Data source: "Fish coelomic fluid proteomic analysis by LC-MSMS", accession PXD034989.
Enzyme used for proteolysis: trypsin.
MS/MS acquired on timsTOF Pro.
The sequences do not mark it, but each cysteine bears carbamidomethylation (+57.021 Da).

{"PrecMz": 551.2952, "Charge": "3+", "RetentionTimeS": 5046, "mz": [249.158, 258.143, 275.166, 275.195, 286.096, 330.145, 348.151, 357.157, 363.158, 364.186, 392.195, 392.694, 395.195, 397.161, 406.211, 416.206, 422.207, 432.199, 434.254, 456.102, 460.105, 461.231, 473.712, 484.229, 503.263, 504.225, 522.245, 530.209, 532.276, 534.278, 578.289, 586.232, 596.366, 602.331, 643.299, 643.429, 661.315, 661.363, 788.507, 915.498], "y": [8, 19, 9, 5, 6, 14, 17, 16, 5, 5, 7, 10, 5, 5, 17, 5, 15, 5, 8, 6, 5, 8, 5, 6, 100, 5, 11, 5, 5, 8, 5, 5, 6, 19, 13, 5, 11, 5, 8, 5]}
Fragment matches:
275.166  y2
406.211  y3
503.263  y4
602.331  y5
915.498  y8
461.231  b4
258.143  y2-NH3
249.158  a2
330.145  internal PSY-H2O
348.151  internal PSY
357.157  internal PMQ
364.186  internal SYL
532.276  internal PSYLA
661.315  internal PSYLAE
Best candidate: YIPSYLAELVPMQK (confidence 90%)
Mods: none
Molecular formula: C78H122N16O21S
Monoisotopic mass: 1650.8691 Da
Error: -3.2 ppm
Intensity explained: 60%
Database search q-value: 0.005
Precursor neutral mass: 1650.864 Da